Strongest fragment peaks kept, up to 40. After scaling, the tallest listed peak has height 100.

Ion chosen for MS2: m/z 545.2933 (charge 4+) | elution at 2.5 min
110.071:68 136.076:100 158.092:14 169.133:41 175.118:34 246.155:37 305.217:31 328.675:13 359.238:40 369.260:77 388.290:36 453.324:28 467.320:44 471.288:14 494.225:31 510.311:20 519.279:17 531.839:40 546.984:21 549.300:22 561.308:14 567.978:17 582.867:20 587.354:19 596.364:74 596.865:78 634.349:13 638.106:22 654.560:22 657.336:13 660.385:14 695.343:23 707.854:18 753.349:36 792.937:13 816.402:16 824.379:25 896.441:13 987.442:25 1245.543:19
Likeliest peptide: [TMTpro]-K[TMTpro]PVEEYAN[Ammonia-loss]C[Carbamidomethyl]HLAR [likely]
Precursor neutral mass: 2177.144 Da
Peak annotations:
immonium H 110.071
immonium Y 136.076
y1-NH3 158.092
y1 175.118
y2 246.155
y3 359.238
b1++ 369.260
b3++ 467.320
y8++ 494.225
b4++ 531.839
b5-H2O++ 587.354
b5++ 596.364
b5++ isotope 596.865
y6 753.349
y7 824.379
y8 987.442

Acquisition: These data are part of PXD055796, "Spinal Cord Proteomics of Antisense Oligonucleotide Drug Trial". Sample from Homo sapiens. Experimental condition: run type: fraction series; material: spinal cord tissue; extract: high-pH reversed-phase peptide fraction; fraction: 87. For digestion, trypsin was used. MS/MS on Orbitrap Astral, fragmentation by HCD.